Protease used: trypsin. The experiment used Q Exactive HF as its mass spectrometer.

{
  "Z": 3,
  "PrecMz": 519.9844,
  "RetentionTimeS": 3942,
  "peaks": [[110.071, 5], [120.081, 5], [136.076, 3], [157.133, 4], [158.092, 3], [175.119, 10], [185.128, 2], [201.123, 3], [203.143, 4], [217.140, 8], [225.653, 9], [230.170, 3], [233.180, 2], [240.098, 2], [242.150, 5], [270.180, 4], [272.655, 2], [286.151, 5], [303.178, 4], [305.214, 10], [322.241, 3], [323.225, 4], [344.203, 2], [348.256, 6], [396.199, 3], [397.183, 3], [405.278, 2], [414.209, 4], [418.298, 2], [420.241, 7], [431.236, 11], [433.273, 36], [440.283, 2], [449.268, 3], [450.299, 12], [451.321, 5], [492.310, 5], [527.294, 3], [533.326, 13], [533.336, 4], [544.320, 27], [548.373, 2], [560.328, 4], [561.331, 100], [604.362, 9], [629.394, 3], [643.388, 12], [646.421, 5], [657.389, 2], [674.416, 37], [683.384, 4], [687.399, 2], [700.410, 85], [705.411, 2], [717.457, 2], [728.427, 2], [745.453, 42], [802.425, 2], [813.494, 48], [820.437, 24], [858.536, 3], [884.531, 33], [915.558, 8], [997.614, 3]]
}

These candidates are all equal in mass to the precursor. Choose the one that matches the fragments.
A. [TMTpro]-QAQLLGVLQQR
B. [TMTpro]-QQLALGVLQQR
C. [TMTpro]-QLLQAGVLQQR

B: [TMTpro]-QQLALGVLQQR. The b and y ions that match come to 11 for A, 15 for B and 9 for C.

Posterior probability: 99%
Labelled peaks:
  561.331 b2
  700.410 y6
  813.494 y7
  745.453 b4
  674.416 b3
  433.273 b1
  884.531 y8
  544.320 y4
  643.388 y5
  431.236 y3
  305.214 intact tag
  175.119 y1
  915.558 b6
  286.151 y2-NH3
  646.421 a3
  242.150 int QL
  270.180 int LGV
  303.178 y2
  157.133 int LA-CO
  414.209 y3-NH3
  533.336 a2
  683.384 y6-NH3
  997.614 y9
  158.092 y1-NH3
  858.536 b5
  527.294 y4-NH3
  717.457 a4
  657.389 b3-NH3
  728.427 b4-NH3
  405.278 a1
  185.128 int LA